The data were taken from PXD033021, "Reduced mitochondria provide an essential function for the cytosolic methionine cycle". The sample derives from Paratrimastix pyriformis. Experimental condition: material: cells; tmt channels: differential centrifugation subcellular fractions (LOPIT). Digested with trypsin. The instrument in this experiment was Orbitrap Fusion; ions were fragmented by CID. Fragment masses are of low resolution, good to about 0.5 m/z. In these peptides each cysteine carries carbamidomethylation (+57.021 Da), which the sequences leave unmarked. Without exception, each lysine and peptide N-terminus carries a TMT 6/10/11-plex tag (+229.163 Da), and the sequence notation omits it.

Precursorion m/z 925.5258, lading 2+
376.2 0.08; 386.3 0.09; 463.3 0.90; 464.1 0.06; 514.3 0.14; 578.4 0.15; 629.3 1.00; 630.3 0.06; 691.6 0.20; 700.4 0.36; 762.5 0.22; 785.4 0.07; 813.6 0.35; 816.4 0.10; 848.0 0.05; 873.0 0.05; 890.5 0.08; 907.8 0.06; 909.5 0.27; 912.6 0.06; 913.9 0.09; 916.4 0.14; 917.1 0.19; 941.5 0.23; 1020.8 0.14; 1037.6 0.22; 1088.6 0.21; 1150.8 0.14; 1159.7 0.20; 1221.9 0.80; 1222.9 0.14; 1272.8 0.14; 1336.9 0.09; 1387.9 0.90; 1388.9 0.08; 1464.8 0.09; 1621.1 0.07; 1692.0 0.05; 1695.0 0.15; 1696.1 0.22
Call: GVQDAIQFALDSK, probability 99%
Mods: only the fixed ones
Chemical formula: C77[13C]8H138N18[15N]2O25
Monoisotopic mass: 1849.0351 Da
Intensity explained: 84%
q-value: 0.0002
Source protein: Sde2 N-terminal ubiquitin domain-containing protein (PAPYR_97, A0ABQ8UZV0)
Protein positions: 168-180
Observed mass: 1849.037 Da
Residues the ladder does not order: G1-V2
Peak assignments: 376.2 y1, 386.3 b2, 463.3 y2, 514.3 b3, 578.4 y3, 629.3 b4, 630.3 b4 iso1, 691.6 y4, 700.4 b5, 762.5 y5, 785.4 a6, 813.6 b6, 909.5 y6, 916.4 prec-H2O(2+), 941.5 b7, 1037.6 y7, 1088.6 b8, 1150.8 y8, 1159.7 b9, 1221.9 y9, 1222.9 y9 iso1, 1272.8 b10, 1336.9 y10, 1387.9 b11, 1388.9 b11 iso1, 1464.8 y11